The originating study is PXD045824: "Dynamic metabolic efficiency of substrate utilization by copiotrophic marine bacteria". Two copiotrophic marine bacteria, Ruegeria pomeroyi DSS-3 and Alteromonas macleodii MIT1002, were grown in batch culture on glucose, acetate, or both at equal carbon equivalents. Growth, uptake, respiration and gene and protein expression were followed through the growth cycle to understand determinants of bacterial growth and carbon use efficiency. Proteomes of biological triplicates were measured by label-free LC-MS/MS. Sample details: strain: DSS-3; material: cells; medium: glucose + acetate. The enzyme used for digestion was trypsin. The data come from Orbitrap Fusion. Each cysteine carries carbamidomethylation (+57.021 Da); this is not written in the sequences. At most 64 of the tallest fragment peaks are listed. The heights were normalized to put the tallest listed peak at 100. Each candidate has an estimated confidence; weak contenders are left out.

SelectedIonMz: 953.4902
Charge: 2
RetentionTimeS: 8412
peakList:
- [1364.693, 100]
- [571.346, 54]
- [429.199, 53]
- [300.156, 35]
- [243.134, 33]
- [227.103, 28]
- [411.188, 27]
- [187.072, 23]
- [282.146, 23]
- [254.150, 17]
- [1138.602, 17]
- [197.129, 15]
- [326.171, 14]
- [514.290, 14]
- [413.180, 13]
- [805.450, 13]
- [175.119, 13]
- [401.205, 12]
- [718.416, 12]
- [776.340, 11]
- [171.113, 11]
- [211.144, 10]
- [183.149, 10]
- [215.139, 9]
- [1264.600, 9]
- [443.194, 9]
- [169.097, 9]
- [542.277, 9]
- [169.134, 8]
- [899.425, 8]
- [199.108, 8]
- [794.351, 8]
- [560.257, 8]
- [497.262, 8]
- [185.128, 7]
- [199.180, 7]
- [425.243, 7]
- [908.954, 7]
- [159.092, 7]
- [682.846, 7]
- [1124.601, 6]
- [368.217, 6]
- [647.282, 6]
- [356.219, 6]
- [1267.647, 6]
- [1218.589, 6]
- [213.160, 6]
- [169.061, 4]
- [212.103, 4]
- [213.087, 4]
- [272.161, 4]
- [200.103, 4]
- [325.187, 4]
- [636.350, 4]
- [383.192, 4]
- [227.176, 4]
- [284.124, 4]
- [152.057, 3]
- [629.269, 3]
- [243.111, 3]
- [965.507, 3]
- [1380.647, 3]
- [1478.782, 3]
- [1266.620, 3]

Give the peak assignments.
* 571.35 = y5
* 718.42 = y6 +F
* 805.45 = y7 +S
* 1138.60 = y9 +WF
* 1267.65 = y10 +E
* 1364.69 = y11 +P
* 682.85 = y11^2+
* 187.07 = b2 +EG
* 300.16 = b3 +L
* 429.20 = b4 +E
* 542.28 = b5 +I
* 169.06 = b2-H2O
* 282.15 = b3-H2O
* 411.19 = b4-H2O
* 272.16 = a3
* 401.21 = a4
* 514.29 = a5
* 171.11 = internal GL
* 183.15 = internal IP-CO
* 199.11 = internal PE-CO
* 211.14 = internal IP
* 215.14 = internal LE-CO
* 227.10 = internal PE
* 243.13 = internal LE
* 326.17 = internal PEV
* 356.22 = internal LEI
* 413.18 = internal PEW
* 425.24 = internal PEVV
* 647.28 = internal PEWFS
* 794.35 = internal PEWFSF
* 159.09 = W immonium

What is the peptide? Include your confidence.
1. EGLEIPEWFSFPEVVK: probable

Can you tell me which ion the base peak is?
The m/z 1364.693 peak is y11, meaning the last 11 residues (PEWFSFPEVVK), charge 1+.

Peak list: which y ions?
y5, y6, y7, y9, y10 and y11.